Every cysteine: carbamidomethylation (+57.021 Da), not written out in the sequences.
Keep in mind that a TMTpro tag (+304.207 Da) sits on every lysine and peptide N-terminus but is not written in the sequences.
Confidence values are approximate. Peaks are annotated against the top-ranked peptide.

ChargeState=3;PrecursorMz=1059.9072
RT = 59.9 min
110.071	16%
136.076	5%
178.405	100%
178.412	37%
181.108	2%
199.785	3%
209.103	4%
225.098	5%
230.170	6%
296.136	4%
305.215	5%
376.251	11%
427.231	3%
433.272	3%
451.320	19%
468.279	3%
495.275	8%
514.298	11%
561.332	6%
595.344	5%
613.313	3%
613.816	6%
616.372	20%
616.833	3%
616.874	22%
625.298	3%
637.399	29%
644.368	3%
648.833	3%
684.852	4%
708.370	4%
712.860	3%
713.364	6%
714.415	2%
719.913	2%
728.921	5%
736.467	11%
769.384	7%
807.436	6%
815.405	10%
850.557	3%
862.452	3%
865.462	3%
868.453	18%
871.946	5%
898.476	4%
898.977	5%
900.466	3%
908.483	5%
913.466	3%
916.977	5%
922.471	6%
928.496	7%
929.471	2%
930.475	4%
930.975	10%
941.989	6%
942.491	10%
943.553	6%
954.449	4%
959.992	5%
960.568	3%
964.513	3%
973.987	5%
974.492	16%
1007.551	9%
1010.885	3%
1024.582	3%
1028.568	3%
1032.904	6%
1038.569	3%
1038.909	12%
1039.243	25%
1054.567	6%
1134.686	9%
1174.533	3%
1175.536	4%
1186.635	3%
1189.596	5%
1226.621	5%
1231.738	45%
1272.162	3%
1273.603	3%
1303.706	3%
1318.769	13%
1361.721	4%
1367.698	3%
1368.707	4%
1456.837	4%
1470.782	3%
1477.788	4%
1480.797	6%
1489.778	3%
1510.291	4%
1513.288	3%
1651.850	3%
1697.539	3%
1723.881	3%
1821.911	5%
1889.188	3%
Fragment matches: 110.071 (immonium H); 296.136 (internal-AHS); 305.215 (tag ion); 376.251 (b1); 433.272 (b2); 451.320 (y1); 561.332 (b3); 595.344 (internal-PPSTLV); 616.372 (y8²⁺); 616.874 (y8²⁺ isotope); 637.399 (y2); 644.368 (b4-CH4SO); 708.370 (b4); 736.467 (y3); 807.436 (b5); 908.483 (b6); 930.475 (b16²⁺); 943.553 (b7-CH4SO); 973.987 (b17²⁺); 1007.551 (b7); 1038.569 (precursor-CH4SO³⁺); 1134.686 (y7); 1231.738 (y8); 1318.769 (y9); 1367.698 (b10); 1368.707 (b10 isotope); 1651.850 (b14)
Peptide matches:
1. AGQM[Oxidation]VTVW[Dioxidation]AAGAGVAHSPPSTLVWK (confidence 90%)
Modifications: oxidation on M4 and dioxidation on W8
Mass error: +1.9 ppm
Observed mass: 3176.700 Da
Order not shown by the fragments: W8-A10, G11-V14, A15-H16, P19-L22

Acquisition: organism=Homo sapiens. Enzyme used for proteolysis: trypsin. Tandem mass spectra were obtained on Orbitrap Fusion Lumos by means of HCD fragmentation.